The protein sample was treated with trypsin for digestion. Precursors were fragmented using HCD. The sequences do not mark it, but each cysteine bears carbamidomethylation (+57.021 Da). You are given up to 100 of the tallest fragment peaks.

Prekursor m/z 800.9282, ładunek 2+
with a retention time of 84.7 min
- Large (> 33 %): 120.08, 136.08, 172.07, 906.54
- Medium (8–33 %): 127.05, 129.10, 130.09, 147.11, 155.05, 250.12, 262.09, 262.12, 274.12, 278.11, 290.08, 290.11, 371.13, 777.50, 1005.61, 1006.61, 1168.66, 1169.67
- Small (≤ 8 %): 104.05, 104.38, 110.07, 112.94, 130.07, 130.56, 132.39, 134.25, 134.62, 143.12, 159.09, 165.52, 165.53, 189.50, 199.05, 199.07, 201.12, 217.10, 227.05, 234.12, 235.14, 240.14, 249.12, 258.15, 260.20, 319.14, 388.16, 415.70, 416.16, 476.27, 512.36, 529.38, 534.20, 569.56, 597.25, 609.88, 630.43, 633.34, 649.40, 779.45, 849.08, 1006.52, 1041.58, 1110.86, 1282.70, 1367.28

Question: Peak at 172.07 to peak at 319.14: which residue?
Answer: The two peaks differ by 147.07; this matches phenylalanine (F), residue mass 147.07.

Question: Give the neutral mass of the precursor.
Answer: 1599.842 Da. Working: subtract the proton mass 1.00728 from the m/z, then multiply by 2.

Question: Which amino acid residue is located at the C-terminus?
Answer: Lysine, i.e. K.

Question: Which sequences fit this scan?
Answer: GNFNYVEFTRILK
Match confidence: 0.99

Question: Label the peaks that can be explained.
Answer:
mz,ion
147.11,y1 +K
260.20,y2 +L
529.38,y4 +RI
630.43,y5 +T
777.50,y6 +F
906.54,y7 +E
1005.61,y8 +V
1168.66,y9 +Y
1282.70,y10 +N
172.07,b2 +GN
319.14,b3 +F
129.10,y1-H2O
130.09,y1-NH3
512.36,y4-NH3
155.05,b2-NH3
416.16,b4-NH3
234.12,internal NF-CO
249.12,internal FT
250.12,internal NY-CO
262.12,internal NF
278.11,internal NY
120.08,imm. F
136.08,imm. Y
1006.61,y8 isotope
1169.67,y9 isotope

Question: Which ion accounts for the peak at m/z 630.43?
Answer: The ion y5 accounts for m/z 630.43: the last 5 residues (TRILK), charge 1+.

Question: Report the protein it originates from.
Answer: Myosin regulatory light polypeptide 9 (Myl9, Q9CQ19), residues 152 to 164.

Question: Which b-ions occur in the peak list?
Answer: b2 and b3.

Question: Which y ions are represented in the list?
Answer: y1, y2, y4, y5, y6, y7, y8, y9 and y10.